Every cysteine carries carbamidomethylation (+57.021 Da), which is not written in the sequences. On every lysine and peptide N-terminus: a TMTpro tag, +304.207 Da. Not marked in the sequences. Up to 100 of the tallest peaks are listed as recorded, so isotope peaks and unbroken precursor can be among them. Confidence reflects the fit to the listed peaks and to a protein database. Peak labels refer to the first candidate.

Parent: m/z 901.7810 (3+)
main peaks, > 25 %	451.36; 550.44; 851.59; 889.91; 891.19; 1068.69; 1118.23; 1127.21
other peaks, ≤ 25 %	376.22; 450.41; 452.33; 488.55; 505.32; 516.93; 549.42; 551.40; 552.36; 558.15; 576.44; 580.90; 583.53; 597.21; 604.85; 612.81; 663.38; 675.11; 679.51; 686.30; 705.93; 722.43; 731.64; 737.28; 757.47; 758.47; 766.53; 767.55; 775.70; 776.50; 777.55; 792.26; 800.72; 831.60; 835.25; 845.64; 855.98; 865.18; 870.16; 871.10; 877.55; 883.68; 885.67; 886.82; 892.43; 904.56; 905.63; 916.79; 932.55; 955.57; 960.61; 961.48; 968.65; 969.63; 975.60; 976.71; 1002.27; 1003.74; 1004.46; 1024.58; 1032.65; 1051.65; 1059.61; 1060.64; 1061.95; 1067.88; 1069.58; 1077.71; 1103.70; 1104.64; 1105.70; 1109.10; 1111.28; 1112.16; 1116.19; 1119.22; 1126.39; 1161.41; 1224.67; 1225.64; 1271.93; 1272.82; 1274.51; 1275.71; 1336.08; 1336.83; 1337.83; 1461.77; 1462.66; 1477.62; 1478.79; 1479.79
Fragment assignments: b(1) 376.22, y(1) 451.36, y(1) iso1 452.33, b(2) 505.32, y(2) 550.44, y(2) iso1 551.40, b(9) 2+ 552.36, b(3) 576.44, b(10) 2+ 580.90, b(4) 663.38, y(3) 679.51, b(13) 2+ 731.64, b(5)-H2O 758.47, y(4) 766.53, y(4) iso1 767.55, b(5) 776.50, b(5) iso1 777.55, y(5)-H2O 877.55, b(6) 904.56, b(6) iso1 905.63, b(16)-H2O 2+ 960.61, b(7) 975.60, b(7) iso1 976.71, y(6) 1024.58, b(8) 1032.65, b(18)-H2O 2+ 1068.69, b(18) 2+ 1077.71, b(9) 1103.70, b(9) iso1 1104.64, b(19)-H2O 2+ 1118.23, b(19) 2+ 1127.21, y(7)-H2O 1224.67, b(11) 1275.71, b(13) 1461.77, b(13) iso1 1462.66
Potential peptides: {"AEASIQAGAGDGEW(+31.99)EESEVK": 0.90}
Elemental formula: C102[13C]14H181N25[15N]4O44
Monoisotopic mass: 2702.3168 Da
Explained intensity: 50%
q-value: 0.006
Protein match: Neuroblast differentiation-associated protein AHNAK (AHNAK, Q09666)
Organism: Homo sapiens
Observed mass: 2702.321 Da
Residues the ladder does not order: G12-E13

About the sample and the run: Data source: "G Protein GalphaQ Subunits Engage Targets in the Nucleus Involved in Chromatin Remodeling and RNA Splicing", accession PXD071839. This sample is of Homo sapiens origin. The sample: strain: HEK293A; material: cells; extract: streptavidin pulldown of biotinylated proteins; multiplexed conditions: Galphaq(Q209L)-TurboID, Galphaq(wild type)-TurboID, TurboID-CaaX control. Protease for the digest: trypsin. Acquisition details: instrument Orbitrap Fusion, fragmentation CID. The fragment scans are low resolution (about ±0.5 m/z).